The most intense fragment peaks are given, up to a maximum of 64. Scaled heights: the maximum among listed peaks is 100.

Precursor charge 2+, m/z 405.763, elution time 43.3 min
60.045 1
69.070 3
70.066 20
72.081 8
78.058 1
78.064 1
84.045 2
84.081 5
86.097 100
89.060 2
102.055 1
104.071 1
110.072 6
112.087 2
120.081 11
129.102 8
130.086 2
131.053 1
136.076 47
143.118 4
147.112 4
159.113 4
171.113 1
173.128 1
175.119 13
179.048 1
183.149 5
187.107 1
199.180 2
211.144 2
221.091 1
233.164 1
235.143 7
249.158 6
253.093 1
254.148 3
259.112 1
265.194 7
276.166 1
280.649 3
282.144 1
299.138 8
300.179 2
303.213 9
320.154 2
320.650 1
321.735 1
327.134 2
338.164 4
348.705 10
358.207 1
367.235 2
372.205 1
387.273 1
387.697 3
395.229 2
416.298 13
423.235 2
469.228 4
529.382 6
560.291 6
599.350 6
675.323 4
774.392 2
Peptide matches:
- (-17.03)-QGILLKR (almost certain, 98%)
Modifications: cyclisation to pyroglutamate on the N-terminus
Elemental formula: C37H67N11O9
Calculated mass: 809.5123 Da
Bond coverage: 5 of 6
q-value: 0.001
Neutral mass: 809.511 Da
Order taken from the database: Q1-G2
Assignments: 86.10 is imm(L/I); 416.30 is y_3; 175.12 is y_1; 303.21 is y_2; 265.19 is y_4^2; 529.38 is y_4; 84.08 is imm(K-NH3); 143.12 is int(GI-CO); 254.15 is a_3; 367.24 is a_4; 395.23 is b_4; 84.05 is a_1; 112.09 is imm(R-NH3); 282.14 is b_3; 171.11 is int(GI); 321.74 is y_5^2
Further peaks fit a co-eluting peptide: IYYVDHFTR, 3+, precursor 405.20. Ions: 276.17 is y_2; 423.24 is y_3; 560.29 is y_4; 675.32 is y_5; 774.39 is y_6

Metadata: Sample species: Homo sapiens. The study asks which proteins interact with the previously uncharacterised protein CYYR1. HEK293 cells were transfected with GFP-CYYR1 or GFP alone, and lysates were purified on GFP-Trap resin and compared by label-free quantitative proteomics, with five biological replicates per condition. The sample: strain: HEK293; material: cell lysate; extract: GFP-Trap affinity pull-down. The proteins were cleaved with trypsin. Spectra from Q Exactive HF-X, fragmentation method HCD.